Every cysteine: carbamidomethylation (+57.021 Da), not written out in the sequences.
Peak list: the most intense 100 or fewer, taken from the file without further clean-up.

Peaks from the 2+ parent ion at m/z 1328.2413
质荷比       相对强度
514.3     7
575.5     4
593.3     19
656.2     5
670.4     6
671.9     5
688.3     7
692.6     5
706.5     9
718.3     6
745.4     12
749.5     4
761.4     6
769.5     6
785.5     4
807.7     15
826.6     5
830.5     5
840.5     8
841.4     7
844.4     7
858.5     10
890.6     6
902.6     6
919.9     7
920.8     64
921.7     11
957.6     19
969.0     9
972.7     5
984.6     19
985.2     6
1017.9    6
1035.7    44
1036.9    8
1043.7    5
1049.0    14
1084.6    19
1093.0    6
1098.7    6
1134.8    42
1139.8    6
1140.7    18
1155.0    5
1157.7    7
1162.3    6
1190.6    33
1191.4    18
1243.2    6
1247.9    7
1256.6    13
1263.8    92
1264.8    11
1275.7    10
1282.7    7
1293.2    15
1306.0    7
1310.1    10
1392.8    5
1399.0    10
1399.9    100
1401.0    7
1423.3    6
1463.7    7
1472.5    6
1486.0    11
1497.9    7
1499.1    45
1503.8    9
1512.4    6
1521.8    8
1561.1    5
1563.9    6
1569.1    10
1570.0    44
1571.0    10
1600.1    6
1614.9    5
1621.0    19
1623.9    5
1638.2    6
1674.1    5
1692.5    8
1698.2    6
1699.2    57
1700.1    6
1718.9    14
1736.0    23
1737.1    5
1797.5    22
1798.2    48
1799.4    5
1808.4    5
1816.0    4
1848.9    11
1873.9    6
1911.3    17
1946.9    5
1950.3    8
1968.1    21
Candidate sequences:
1) CDVIAEGIVEAVK(+8.01)EVDLTLPLVVR(+10.01) (prob. 99%)
Mods: a heavy SILAC label on K13 and a heavy SILAC label on R24
Calculated mass: 2654.4684 Da
Precursor mass error: -0.1 ppm
Intensity explained: 66%
Bonds covered: 15 of 23
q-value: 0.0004
Source protein: Succinate--CoA ligase [ADP-forming] subunit beta (sucC, A6QGE5)
Organism: Staphylococcus aureus
What each peak is: 1399.9 is y12+; 1263.8 is y11+; 920.8 is y8+; 1699.2 is y15+; 1798.2 is y16+; 1499.1 is y13+; 1570.0 is y14+; 1035.7 is y9+; 1134.8 is y10+; 1190.6 is y22++; 1736.0 is b16+; 1621.0 is b15+; 957.6 is b9+; 984.6 is y18++; 1084.6 is y20++; 1911.3 is y17+; 807.7 is y7+; 1718.9 is b16-NH3+; 1256.6 is b12+; 745.4 is b7+; 921.7 is y8+ iso1; 1264.8 is y11+ iso1; 1848.9 is b17+; 858.5 is b8+; 1571.0 is y14+ iso1; 1503.8 is b14-H2O+; 706.5 is y6+; 1950.3 is y18-H2O+; 1521.8 is b14+; 840.5 is b8-H2O+; 1157.7 is b11+; 1401.0 is y12+ iso1; 688.3 is b6+; 1700.1 is y15+ iso1; 670.4 is b6-H2O+; 1799.4 is y16+ iso1; 1392.8 is b13+; 830.5 is a8+; 1737.1 is b16+ iso1; 575.5 is y5-H2O+

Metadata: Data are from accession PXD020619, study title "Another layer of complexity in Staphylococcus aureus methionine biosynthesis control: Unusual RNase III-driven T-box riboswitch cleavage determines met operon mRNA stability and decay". Material from Staphylococcus aureus subsp. aureus str. Newman was analysed. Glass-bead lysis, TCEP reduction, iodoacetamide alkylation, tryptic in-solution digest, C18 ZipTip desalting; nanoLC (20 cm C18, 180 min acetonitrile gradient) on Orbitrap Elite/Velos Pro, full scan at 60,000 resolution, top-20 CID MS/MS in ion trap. Sample details: strain: Newman; material: cells; medium: chemically defined medium without methionine; treatment: methionine addition after methionine deprivation; dose: 10 mM methionine. Proteins were digested with trypsin. The fragment scans are low resolution (about ±0.5 m/z).